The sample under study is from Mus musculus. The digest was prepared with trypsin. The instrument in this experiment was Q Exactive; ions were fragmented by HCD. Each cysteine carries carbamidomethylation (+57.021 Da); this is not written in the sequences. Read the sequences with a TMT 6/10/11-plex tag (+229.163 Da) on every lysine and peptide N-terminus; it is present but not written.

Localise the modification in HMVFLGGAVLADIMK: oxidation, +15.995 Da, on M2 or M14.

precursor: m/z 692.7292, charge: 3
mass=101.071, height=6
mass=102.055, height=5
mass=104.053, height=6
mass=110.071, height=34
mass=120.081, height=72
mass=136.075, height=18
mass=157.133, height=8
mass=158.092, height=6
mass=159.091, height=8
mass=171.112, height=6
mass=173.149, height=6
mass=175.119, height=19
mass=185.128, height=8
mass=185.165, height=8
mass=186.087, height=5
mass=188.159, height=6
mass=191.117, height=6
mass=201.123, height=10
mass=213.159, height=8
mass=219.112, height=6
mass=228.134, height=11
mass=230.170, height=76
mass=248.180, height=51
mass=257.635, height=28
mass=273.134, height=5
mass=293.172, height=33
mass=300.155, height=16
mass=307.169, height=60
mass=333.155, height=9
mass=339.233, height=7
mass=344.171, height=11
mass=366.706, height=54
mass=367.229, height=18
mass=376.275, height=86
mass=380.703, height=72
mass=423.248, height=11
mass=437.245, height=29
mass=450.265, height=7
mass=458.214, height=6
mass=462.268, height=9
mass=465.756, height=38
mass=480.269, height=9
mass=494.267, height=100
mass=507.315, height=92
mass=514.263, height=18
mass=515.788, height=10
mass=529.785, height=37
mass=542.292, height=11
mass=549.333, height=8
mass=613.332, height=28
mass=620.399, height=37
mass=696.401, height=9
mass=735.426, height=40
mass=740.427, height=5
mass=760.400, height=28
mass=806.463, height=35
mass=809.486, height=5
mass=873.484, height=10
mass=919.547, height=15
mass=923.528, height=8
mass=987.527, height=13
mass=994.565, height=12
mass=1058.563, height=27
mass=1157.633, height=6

The modification is placed on M2, which gives HM(ox)VFLGGAVLADIMK. Fits M2, not M14: b4^2 at 380.703, b7^2 at 494.267 and y2 at 507.315.

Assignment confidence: very high, 99%
Assignments: 494.267: b7^2, 507.315: y2, 376.275: y1, 230.170: whole tag, 120.081: F immonium, 380.703: b4^2, 307.169: b3^2, 735.426: y4, 465.756: b6^2, 620.399: y3, 529.785: b8^2, 806.463: y5, 110.071: H immonium, 437.245: b5^2, 760.400: b4, 613.332: b3, 257.635: b2^2, 1058.563: b8, 367.229: b1, 514.263: b2, 300.155: internal-LAD, 919.547: y6, 987.527: b7, 994.565: b8-CH4SO, 228.134: internal-LGG, 873.484: b5, 696.401: b4-CH4SO, 923.528: b7-CH4SO, 549.333: b3-CH4SO, 185.128: internal-LA, 157.133: internal-LA-CO, 185.165: internal-VL-CO, 213.159: internal-VL, 339.233: a1, 450.265: b2-CH4SO, 104.053: M immonium, 171.112: internal-LG, 1157.633: b9, 186.087: internal-GGA, 809.486: b5-CH4SO